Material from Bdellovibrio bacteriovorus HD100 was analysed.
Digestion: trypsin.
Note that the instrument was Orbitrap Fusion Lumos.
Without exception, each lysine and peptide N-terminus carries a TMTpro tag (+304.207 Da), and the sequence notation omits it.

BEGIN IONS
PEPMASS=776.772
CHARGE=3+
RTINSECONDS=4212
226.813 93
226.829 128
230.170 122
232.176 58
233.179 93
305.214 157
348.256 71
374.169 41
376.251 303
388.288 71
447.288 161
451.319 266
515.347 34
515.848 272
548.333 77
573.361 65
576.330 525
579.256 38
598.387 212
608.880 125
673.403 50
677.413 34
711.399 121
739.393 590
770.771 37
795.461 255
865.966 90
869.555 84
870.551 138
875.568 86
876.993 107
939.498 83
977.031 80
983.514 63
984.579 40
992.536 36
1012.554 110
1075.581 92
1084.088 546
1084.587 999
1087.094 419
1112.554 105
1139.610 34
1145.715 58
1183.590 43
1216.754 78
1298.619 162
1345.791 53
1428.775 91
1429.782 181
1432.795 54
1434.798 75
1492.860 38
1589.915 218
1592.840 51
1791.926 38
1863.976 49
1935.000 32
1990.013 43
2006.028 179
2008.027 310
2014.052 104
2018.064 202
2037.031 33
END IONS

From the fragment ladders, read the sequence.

The neutral mass of the precursor (m/z 776.772, 3+) is 2327.294 Da.

y ladder as read from the C-terminus, with water plus a proton (19.018) as the base:
y1 451.319: +432.301 = K(+304.21)
y2 598.387: +147.068 = F
y4 1145.715: +547.328 = possibly D + K(+304.21)
y5 1216.754: +71.039 = A
y6 1345.791: +129.037 = E
y7 1492.860: +147.069 = F
y8 1589.915: +97.055 = P
The gap from the last y ion to the whole peptide (MH+) is 738.39, which corresponds to an unread stretch

b series, read from the N-terminus, starting from a proton (1.007):
b1 376.251: +375.244 = A with the terminal +304.21
b2 447.288: +71.037 = A
b3 576.330: +129.042 = E
b4 739.393: +163.063 = Y
b6 983.514: +244.121 = possibly F + P, or L/I + M
b7 1112.554: +129.040 = E
b8 1183.590: +71.036 = A
b9 1298.619: +115.029 = D
Interval from the last b ion to the full peptide (MH+ less H2O): 1011.67 = an unread stretch

Given the precursor mass, the b ion at 1298.619 and the y ion at 598.387 break bonds that are 432.30 apart: K(+304.21)

The spectrum matches AAEYPFEADKFK, whose calculated mass is 2327.298 Da.

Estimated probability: 99%
Ion assignments: 451.319: y1, 598.387: y2, 515.848: y3^2, 1145.715: y4, 573.361: y4^2, 1216.754: y5, 608.880: y5^2, 1345.791: y6, 673.403: y6^2, 1492.860: y7, 1589.915: y8, 795.461: y8^2, 876.993: y9^2, 977.031: y11^2, 376.251: b1, 447.288: b2, 576.330: b3, 739.393: b4, 983.514: b6, 1112.554: b7, 1183.590: b8, 1298.619: b9, 865.966: b10^2, 939.498: b11^2, 348.256: a1, 548.333: a3, 711.399: a4, 770.771: p-18^3, 374.169: int. PFE, 992.536: int. PFEADK, 305.214: whole tag